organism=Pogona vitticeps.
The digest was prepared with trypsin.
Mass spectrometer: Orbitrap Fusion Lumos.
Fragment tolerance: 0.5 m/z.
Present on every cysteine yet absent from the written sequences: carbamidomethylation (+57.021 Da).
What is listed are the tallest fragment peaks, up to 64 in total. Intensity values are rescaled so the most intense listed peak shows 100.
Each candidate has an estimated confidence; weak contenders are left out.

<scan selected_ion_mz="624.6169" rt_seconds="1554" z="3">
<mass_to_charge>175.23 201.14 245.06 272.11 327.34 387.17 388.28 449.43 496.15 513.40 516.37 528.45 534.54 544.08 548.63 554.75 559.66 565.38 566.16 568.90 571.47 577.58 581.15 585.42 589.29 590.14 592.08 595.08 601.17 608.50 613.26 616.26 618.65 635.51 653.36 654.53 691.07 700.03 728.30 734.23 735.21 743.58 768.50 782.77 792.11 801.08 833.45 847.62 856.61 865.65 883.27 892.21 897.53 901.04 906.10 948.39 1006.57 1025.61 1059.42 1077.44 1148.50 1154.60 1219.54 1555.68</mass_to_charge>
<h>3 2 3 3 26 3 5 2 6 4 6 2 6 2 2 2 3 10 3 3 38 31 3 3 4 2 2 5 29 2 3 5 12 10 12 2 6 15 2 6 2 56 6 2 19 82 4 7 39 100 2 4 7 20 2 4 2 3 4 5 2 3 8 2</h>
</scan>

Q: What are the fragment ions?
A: 175.23 [y1 +R], 388.28 [y3 +NV], 516.37 [y4 +K], 653.36 [y5 +H], 327.34 [y5 2+], 768.50 [y6 +D], 897.53 [y7 +E], 1025.61 [y8 +K], 513.40 [y8 2+], 1154.60 [y9 +E], 635.51 [y10 2+ +D], 700.03 [y11 2+ +E], 743.58 [y12 2+ +S], 801.08 [y13 2+ +D], 865.65 [y14 2+ +E], 901.04 [y15 2+ +A], 272.11 [b3 +AAE], 387.17 [b4 +D], 1219.54 [b11], 568.90 [y9-H2O 2+], 691.07 [y11-H2O 2+], 792.11 [y13-H2O 2+], 856.61 [y14-H2O 2+], 571.47 [y14-H2O 3+], 577.58 [y14 3+ or y9 2+], 601.17 [y15 3+ or b11-H2O 2+], 618.65 [precursor-H2O 3+], 654.53 [y5 iso1]

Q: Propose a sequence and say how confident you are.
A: AAEDSEDEKEDHKNVR
Est. probability: 99%

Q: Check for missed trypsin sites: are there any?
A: Missed cleavage count: 2; located after K9 and K13.

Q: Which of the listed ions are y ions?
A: y1, y3, y4, y5, y6, y7, y8, y9, y10, y11, y12, y13, y14 and y15.